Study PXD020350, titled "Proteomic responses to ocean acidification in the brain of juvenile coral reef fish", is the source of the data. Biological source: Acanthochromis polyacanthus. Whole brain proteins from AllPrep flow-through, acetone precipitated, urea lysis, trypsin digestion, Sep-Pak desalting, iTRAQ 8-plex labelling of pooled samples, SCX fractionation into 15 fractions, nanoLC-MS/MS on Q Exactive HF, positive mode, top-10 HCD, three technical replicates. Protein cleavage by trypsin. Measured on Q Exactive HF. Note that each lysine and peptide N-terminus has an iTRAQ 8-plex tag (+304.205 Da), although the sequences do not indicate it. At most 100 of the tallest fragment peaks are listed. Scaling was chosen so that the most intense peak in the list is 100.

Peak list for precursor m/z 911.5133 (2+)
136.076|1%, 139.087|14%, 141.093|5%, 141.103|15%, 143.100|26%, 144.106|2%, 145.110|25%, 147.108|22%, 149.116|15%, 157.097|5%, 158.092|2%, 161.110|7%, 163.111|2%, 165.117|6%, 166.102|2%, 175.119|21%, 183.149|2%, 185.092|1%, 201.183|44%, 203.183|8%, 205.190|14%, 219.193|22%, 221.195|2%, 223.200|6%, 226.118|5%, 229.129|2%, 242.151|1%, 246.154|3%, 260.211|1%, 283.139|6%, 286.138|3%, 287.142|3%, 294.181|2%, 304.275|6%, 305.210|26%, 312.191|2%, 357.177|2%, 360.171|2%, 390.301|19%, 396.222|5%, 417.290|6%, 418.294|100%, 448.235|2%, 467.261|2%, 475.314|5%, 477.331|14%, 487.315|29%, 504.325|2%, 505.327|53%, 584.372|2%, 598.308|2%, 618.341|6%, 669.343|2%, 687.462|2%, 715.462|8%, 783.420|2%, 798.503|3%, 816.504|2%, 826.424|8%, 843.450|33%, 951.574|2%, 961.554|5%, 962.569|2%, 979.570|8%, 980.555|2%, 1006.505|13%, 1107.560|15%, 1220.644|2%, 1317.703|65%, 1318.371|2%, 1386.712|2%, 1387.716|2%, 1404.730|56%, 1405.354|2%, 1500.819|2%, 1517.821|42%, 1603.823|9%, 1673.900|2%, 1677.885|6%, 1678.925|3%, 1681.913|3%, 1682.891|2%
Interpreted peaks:
mz,ion
175.119,y1+
246.154,y2+
448.235,y4+
618.341,y6+
843.450,y8+
1006.505,y9+
1107.560,y10+
1220.644,y11+
1317.703,y12+
1404.730,y13+
418.294,b1+
505.327,b2+
715.462,b4+
816.504,b5+
979.570,b6+
158.092,y1-NH3+
229.129,y2-NH3+
360.171,y3-NH3+
826.424,y8-NH3+
1386.712,y13-H2O+
1387.716,y13-NH3+
487.315,b2-H2O+
584.372,b3-H2O+
798.503,b5-H2O+
961.554,b6-H2O+
390.301,a1+
477.331,a2+
951.574,a6+
157.097,SP-CO internal
185.092,SP internal
226.118,PQ internal
242.151,GLA internal
283.139,PQG internal
294.181,PIT-H2O internal
312.191,PIT internal
396.222,PQGL internal
467.261,PQGLA internal
136.076,Y immonium
305.210,whole tag
Best hit: LSPITYPQGLAMAR (prob. 99%)
Calculated monoisotopic mass: 1821.0125 Da
Intensity explained: 60%
Backbone bonds with an ion: 10 of 13
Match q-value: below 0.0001
Observed mass: 1821.012 Da
Residues whose order the peaks leave open: P7-Q8, G9-L10, A11-M12